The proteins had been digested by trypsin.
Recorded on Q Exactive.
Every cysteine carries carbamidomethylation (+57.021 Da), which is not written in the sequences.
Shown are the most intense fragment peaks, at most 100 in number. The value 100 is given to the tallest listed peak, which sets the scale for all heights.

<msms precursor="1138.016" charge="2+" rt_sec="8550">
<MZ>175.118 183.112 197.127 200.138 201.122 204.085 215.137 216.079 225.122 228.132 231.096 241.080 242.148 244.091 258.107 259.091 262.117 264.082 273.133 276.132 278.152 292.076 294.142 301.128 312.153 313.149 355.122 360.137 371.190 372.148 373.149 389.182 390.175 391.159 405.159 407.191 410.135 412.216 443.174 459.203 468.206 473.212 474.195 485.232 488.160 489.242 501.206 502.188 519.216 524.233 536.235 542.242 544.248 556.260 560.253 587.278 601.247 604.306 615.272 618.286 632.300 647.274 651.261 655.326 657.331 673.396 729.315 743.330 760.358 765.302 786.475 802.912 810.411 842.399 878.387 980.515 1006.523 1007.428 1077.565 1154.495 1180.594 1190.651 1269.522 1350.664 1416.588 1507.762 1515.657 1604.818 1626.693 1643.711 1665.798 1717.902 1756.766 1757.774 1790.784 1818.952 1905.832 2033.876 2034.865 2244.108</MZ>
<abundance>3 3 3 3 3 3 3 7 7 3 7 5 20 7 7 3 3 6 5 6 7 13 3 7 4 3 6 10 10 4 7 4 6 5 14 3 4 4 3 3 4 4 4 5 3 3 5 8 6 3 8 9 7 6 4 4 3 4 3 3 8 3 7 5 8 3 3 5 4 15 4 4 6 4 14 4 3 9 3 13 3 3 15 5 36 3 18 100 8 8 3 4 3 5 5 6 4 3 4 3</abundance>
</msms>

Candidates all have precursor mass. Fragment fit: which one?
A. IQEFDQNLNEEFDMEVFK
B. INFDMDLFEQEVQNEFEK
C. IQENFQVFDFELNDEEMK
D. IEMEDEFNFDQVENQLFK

C: IQENFQVFDFELNDEEMK.

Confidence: confident, 99%
Fragment assignments: 278.152 = y2, 407.191 = y3, 536.235 = y4, 651.261 = y5, 765.302 = y6, 878.387 = y7, 1007.428 = y8, 1154.495 = y9, 1269.522 = y10, 1416.588 = y11, 1515.657 = y12, 1643.711 = y13, 1790.784 = y14, 2033.876 = y16, 242.148 = b2, 371.190 = b3, 485.232 = b4, 632.300 = b5, 760.358 = b6, 389.182 = y3-H2O, 1626.693 = y13-NH3, 225.122 = b2-NH3, 468.206 = b4-NH3, 615.272 = b5-NH3, 743.330 = b6-NH3, 842.399 = b7-NH3, 604.306 = a5, 372.148 = QEN internal, 373.149 = ENF-H2O internal, 390.175 = NFQ internal, 391.159 = ENF internal, 488.160 = NDEE internal, 489.242 = NFQV internal, 519.216 = QENF internal, 2034.865 = y16 isotope